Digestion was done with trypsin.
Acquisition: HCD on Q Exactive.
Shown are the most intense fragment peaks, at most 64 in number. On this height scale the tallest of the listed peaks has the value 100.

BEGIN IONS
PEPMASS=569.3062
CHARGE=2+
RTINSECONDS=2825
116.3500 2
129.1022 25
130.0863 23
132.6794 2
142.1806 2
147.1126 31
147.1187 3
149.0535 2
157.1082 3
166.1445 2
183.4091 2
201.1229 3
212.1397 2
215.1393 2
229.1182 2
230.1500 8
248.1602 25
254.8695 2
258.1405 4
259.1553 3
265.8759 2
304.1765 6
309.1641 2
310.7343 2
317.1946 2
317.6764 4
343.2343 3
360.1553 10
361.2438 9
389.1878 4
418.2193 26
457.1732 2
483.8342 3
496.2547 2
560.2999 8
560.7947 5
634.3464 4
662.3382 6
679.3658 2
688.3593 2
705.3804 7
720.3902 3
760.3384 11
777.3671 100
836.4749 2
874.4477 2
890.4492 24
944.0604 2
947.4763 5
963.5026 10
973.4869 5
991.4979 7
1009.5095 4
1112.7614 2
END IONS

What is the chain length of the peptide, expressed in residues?
9 residues.

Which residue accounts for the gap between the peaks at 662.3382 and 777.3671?
The gap comes to 115.0289. The residue that fits is aspartate (D), residue mass 115.0269.

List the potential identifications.
RFNPFDLTK
Probability correct: 0.99

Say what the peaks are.
777.3671 -> b6, 147.1126 -> y1, 418.2193 -> b3, 248.1602 -> y2, 129.1022 -> y1-H2O, 890.4492 -> b7, 130.0863 -> y1-NH3, 760.3384 -> b6-NH3, 963.5026 -> a8, 360.1553 -> internal-PFD, 361.2438 -> y3, 560.2999 -> parent-H2O^2+, 230.1500 -> y2-H2O, 991.4979 -> b8, 662.3382 -> b5, 304.1765 -> b2, 560.7947 -> parent-NH3^2+, 973.4869 -> b8-H2O, 634.3464 -> a5, 258.1405 -> b4^2+, 389.1878 -> b6^2+, 720.3902 -> y6, 343.2343 -> y3-H2O, 201.1229 -> internal-DL-CO, 215.1393 -> internal-LT, 496.2547 -> b8^2+, 229.1182 -> internal-DL

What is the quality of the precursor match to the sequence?
The computed m/z is 569.3062; the error is therefore 0.0 ppm.

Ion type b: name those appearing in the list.
b2, b3, b4, b5, b6, b7 and b8.